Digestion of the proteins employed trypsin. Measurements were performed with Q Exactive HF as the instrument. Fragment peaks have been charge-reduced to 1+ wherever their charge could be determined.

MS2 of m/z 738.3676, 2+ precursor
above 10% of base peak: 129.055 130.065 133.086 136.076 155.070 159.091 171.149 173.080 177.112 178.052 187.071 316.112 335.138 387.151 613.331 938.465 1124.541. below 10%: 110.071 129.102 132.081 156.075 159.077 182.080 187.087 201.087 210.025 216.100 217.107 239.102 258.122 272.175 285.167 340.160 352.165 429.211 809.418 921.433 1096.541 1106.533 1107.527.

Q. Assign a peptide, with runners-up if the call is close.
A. QRPEQGLEWIGY
Confidence in the match: confident, 99%
Close rivals: none found

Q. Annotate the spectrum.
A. 182.080 -> y1; 239.102 -> y2; 285.167 -> b2; 809.418 -> b7; 938.465 -> b8; 1124.541 -> b9; 340.160 -> b6-NH3 2+; 921.433 -> b8-NH3; 1106.533 -> b9-H2O; 1107.527 -> b9-NH3; 429.211 -> int. LEW; 136.076 -> immonium Y; 159.091 -> immonium W

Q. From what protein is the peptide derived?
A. Immunoglobulin heavy variable 1-78 (Ighv1-78, A0A0G2JGN3), residues 58 to 69; the same sequence is also encoded elsewhere (other genes: 1).

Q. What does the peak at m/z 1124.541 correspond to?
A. The peak at m/z 1124.541 is assigned to b9, which represents the first 9 residues (QRPEQGLEW), charge 1+.